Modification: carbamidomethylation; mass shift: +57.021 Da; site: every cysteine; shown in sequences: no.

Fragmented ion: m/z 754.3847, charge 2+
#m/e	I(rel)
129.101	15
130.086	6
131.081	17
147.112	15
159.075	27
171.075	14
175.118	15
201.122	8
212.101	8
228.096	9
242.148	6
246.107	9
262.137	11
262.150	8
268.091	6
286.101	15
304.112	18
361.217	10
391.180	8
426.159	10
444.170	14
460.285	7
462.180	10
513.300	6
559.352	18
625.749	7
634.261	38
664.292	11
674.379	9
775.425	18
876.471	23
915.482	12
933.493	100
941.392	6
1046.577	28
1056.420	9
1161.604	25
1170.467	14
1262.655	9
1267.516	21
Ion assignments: 175.118 is y1, 262.150 is y2, 361.217 is y3, 460.285 is y4, 559.352 is y5, 674.379 is y6, 775.425 is y7, 876.471 is y8, 933.493 is y9, 1046.577 is y10, 1161.604 is y11, 1262.655 is y12, 159.075 is b2, 246.107 is b3, 462.180 is b5, 915.482 is y9-H2O, 228.096 is b3-H2O, 444.170 is b5-H2O, 131.081 is a2, 286.101 is internal-STD-H2O, 304.112 is internal-STD
Putative peptide: SASTDLGTTDVVVSR
Conf.: very high, 99%
Other contenders: nothing close
PTMs: none; Matched intensity: 65%; Cleavages seen: 13 of 14; Neutral mass: 1506.755 Da; Order not shown by the fragments: S1-A2
Likely co-fragmented peptide: GALPNDNYCIEDK, 2+, precursor 754.84. Ions: 147.112 is y1, 242.148 is b3, 262.137 is y2, 391.180 is y3, 664.292 is y5, 941.392 is y7, 1056.420 is y8, 1170.467 is y9, 1267.516 is y10

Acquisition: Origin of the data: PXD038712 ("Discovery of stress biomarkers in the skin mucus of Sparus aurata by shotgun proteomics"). The analysed material came from Sparus aurata. The sample: material: skin mucus; treatment: hypoxia. Digestion enzyme: trypsin. Spectrometer: Q Exactive.